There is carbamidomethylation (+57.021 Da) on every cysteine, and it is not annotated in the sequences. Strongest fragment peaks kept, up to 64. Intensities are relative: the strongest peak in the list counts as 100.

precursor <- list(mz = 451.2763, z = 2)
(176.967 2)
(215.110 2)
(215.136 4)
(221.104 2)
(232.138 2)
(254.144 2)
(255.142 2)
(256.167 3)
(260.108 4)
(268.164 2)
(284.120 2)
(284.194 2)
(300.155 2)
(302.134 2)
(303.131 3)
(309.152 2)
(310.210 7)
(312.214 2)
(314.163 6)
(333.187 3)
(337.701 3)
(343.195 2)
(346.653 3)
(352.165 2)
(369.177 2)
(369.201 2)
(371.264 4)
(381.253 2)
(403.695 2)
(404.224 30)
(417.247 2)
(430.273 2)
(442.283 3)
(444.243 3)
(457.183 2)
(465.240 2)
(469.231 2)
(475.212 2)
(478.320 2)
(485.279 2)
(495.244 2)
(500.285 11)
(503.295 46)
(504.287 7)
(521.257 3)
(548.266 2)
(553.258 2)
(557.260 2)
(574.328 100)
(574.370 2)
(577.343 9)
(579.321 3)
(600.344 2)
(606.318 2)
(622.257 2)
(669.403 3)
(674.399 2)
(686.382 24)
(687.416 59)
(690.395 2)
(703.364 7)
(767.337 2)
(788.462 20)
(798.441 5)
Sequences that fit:
1) LTLAVATGR - confident, 99%
Modified residues: none; Error: -1.4 ppm; From protein: Phytoene/squalene synthase family protein (CCNA_02066, A0A0H3CB12); Position in protein: 228-236; Measured neutral mass: 900.538 Da
Interpreted peaks: y2 at 232.138; y3 at 333.187; y4 at 404.224; y5 at 503.295; y6 at 574.328; y7 at 687.416; y8 at 788.462; b2 at 215.136; y5-H2O at 485.279; y7-H2O at 669.403; b3-H2O at 310.210; b4-H2O at 381.253; internal LAV at 284.194; internal AVAT at 343.195

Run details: Organism: Caulobacter vibrioides NA1000. Enzyme: trypsin. Instrument: timsTOF Pro.